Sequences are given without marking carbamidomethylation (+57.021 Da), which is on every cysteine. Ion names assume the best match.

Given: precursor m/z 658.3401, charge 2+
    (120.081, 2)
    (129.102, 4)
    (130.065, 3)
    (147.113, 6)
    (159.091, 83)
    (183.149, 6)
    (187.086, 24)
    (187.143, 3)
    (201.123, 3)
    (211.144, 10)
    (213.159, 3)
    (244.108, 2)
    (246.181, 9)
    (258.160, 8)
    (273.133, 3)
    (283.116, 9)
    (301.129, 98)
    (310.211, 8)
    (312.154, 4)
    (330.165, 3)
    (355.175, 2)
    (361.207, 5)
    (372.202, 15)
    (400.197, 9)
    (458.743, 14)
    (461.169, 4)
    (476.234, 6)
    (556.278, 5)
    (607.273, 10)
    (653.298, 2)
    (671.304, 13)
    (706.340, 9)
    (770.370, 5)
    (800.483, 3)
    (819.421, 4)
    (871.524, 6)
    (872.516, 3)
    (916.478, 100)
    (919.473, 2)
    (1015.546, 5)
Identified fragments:
147.113: y1 +K
246.181: y2 +V
361.207: y3 +D
476.234: y4 +D
607.273: y5 +M
706.340: y6 +V
819.421: y7 +L
916.478: y8 +P
458.743: y8(2+)
1015.546: y9 +V
301.129: b3 +GGW
400.197: b4 +V
129.102: y1-H2O
283.116: b3-H2O
273.133: a3
372.202: a4
183.149: int. PL-CO
211.144: int. PL
213.159: int. LV
244.108: int. GW
310.211: int. VPL
461.169: int. VMDD
556.278: int. PLVMD
671.304: int. PLVMDD
159.091: Imm-W
Suggested sequence: GGWVPLVMDDVK (99%)
Mods: none; Elemental formula: C60H94N14O17S; Theoretical neutral mass: 1314.6642 Da; Observed mass: 1314.666 Da

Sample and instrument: The sample was prepared from Homo sapiens. The sample: material: peripheral blood mononuclear cell nuclear extract; treatment: none (nuclear proteome); extract: nuclear extract, FASP digest; method: label-free, SAX fractionation; fraction: SAX pH 6. Which fragmentation method? HCD.